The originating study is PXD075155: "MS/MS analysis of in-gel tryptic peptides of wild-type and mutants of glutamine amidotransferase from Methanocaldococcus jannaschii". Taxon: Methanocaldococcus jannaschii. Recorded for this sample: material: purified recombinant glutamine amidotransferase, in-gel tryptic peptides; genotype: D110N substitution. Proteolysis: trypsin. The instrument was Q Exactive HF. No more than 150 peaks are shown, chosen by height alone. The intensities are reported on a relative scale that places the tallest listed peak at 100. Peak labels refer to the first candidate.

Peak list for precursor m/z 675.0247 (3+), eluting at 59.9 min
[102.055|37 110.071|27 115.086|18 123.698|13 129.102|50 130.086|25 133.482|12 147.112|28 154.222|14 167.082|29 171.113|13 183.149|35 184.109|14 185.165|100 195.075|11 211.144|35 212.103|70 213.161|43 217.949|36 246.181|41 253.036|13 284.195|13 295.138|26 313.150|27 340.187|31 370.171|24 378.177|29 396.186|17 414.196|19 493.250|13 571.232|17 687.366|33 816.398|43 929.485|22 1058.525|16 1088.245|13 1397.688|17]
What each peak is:
mz,ion
147.11,y1
246.18,y2
687.37,y6
816.40,y7
929.49,y8
1058.53,y9
1397.69,y12
213.16,b2
129.10,y1-H2O
130.09,y1-NH3
185.17,a2
295.14,PNT-H2O internal
313.15,PNT internal
340.19,PLE internal
414.20,PNTT internal
102.06,imm E
Shortlist:
1. IVPNTTPLEEIESN(-17.03)KEVK | less likely
Observed mass: 2022.052 Da